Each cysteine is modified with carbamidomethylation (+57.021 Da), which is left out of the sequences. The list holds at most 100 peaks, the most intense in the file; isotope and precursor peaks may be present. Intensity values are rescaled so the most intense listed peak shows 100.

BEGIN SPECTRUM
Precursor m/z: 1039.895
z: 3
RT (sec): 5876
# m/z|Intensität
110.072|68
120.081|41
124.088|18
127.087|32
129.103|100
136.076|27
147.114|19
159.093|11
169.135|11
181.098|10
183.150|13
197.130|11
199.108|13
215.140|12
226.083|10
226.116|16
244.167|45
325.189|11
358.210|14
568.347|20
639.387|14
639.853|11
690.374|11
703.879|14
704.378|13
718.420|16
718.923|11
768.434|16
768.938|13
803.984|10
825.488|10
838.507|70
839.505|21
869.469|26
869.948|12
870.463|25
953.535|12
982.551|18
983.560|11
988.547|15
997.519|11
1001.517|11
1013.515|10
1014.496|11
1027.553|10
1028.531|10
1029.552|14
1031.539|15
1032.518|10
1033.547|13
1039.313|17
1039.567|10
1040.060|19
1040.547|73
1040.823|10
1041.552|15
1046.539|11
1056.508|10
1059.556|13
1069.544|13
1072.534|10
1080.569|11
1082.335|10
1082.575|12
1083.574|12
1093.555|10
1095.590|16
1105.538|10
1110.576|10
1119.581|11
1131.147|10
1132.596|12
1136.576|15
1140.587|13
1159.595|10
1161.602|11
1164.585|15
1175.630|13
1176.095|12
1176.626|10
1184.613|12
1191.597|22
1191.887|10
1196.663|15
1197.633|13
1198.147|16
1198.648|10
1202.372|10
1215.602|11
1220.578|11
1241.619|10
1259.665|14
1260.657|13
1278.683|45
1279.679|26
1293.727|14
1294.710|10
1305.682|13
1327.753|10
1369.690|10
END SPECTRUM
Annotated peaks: 147.114 -> y1 | 838.507 -> y8 | 953.535 -> y9 | 1082.575 -> y10 | 1278.683 -> y12 | 639.853 -> y12++ | 690.374 -> y13++ | 1136.576 -> y21++ | 1259.665 -> b10 | 703.879 -> b11++ | 869.948 -> b14++ | 1140.587 -> b19++ | 129.103 -> y1-H2O | 127.087 -> b2-NH3++ | 120.081 -> imm. F | 136.076 -> imm. Y | 704.378 -> b11++ isotope | 839.505 -> y8 isotope | 1083.574 -> y10 isotope | 1279.679 -> y12 isotope
Likeliest peptide: RLYIK(carb)EAIDNFANFTPVEDPPDVVLAK - 25% or (carb)-RLYIKEAIDNFANFTPVEDPPDVVLAK - 5%
Neutral mass: 3116.663 Da

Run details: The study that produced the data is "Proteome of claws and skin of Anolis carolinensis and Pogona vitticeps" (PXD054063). Organisms in this study: Anolis carolinensis and Pogona vitticeps. Tissue lysed in urea/thiourea/CHAPSO/DTT at 70 °C, homogenized, reduced, alkylated, SP3 bead cleanup, trypsin/LysC digestion, SPE; nano-LC Ultimate 3000 with Orbitrap Exploris 480 and FAIMS. Conditions of this sample: material: back skin. Proteins were proteolysed with trypsin. Instrument: Orbitrap Exploris 480 (fragmentation by HCD).